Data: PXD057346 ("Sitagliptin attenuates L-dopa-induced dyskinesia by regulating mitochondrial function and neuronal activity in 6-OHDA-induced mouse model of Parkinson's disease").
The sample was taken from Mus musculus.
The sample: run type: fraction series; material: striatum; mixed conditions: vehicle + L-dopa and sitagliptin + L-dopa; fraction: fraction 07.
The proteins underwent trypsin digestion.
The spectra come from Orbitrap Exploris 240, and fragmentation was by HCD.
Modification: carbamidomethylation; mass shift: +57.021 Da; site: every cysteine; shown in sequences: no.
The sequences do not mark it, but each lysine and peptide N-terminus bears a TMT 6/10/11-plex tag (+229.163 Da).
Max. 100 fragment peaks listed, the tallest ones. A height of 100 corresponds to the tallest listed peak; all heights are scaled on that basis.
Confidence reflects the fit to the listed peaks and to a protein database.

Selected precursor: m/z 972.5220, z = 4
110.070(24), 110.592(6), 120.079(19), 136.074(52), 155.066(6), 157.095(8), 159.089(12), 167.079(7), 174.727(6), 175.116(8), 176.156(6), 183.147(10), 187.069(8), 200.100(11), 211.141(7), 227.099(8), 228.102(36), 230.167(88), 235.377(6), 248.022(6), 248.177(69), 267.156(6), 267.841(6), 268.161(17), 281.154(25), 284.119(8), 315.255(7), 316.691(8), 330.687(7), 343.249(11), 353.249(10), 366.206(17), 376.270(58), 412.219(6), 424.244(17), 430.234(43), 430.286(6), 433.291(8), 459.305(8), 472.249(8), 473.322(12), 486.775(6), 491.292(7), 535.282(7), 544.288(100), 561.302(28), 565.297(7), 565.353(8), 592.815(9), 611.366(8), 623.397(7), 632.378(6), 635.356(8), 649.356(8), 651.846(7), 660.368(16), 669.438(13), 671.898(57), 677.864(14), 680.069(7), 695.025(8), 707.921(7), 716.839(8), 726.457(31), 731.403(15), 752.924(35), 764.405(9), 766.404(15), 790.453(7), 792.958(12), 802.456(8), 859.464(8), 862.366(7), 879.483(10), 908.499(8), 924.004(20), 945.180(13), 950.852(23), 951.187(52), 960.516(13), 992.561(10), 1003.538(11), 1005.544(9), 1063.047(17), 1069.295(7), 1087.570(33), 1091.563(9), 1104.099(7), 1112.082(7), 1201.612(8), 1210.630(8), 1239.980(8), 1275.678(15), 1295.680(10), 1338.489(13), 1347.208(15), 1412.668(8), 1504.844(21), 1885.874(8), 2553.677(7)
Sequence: GHHVAQLDPLGILDADLDSFVPSDLITTIDKL
Est. probability: 90%
Elemental formula: C170[13C]8H286N40[15N]2O54
Precursor error: -14.0 ppm
Matched intensity: 34%
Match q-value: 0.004
From protein: 2-oxoglutarate dehydrogenase-like, mitochondrial (Ogdhl, E9Q7L0)
Residues: 128-159
Taxon: Mus musculus
Neutral mass: 3886.059 Da
Termini: one end was not made by the enzyme
Order not shown by the fragments: G1-H2, L13-L32
Peaks accounted for:
1210.630 → y20(2+)
1295.680 → y22(2+)
424.244 → b2
561.302 → b3
281.154 → b3(2+)
660.368 → b4
330.687 → b4(2+)
731.403 → b5
366.206 → b5(2+)
859.464 → b6
430.234 → b6(2+)
486.775 → b7(2+)
1087.570 → b8
544.288 → b8(2+)
592.815 → b9(2+)
649.356 → b10(2+)
677.864 → b11(2+)
535.282 → b8-H2O(2+)
632.378 → a4
268.161 → internal-PLG
110.070 → imm. H
120.079 → imm. F
230.167 → whole tag